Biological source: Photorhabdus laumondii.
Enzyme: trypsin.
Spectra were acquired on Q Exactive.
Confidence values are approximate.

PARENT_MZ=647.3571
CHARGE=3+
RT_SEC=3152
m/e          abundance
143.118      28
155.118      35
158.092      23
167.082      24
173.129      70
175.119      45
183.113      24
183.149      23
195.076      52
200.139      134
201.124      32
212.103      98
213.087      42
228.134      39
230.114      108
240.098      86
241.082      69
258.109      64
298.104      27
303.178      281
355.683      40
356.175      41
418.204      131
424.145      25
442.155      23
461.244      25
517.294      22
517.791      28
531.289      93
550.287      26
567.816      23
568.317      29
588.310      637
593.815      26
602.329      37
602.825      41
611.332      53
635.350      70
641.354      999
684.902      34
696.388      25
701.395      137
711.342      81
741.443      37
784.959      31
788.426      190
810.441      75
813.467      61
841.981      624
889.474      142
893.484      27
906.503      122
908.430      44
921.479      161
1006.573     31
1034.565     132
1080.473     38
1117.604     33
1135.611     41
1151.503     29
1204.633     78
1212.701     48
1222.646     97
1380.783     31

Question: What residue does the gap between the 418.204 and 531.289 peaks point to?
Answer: Measured gap 113.085 versus residue mass 113.084: a match to leucine or isoleucine (L/I).

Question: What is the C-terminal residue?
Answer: Residue: arginine (R).

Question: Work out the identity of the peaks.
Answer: y1-NH3 at 158.092; internal SI-CO at 173.129; y1 at 175.119; internal SI-H2O at 183.113; internal SI at 201.124; a2 at 230.114; b2-H2O at 240.098; b2-NH3 at 241.082; b2 at 258.109; b3-NH3 at 298.104; y3 at 303.178; b7-H2O++ at 355.683; b7-NH3++ at 356.175; y4 at 418.204; b5-NH3 at 442.155; b9-NH3++ at 461.244; b10-H2O++ at 517.294; b10-NH3++ at 517.791; y5 at 531.289; b11-H2O++ at 567.816; b11-H2O++ M+1 at 568.317; y6 at 588.310; b12-H2O++ at 611.332; precursor-H2O+++ at 641.354; y13++ at 684.902; b14-H2O++ at 696.388; y7 at 701.395; b7-NH3 at 711.342; y14++ at 741.443; y15++ at 784.959; y8 at 788.426; b16-H2O++ at 810.441; y16++ at 813.467; y17++ at 841.981; y9 at 889.474; y18++ at 906.503; b9-NH3 at 921.479; b10-NH3 at 1034.565; b11-NH3 at 1135.611; y12 at 1212.701; b12-NH3 at 1222.646

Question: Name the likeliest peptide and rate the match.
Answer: QEGGSIRPLLTSIGIDAGR (0.99)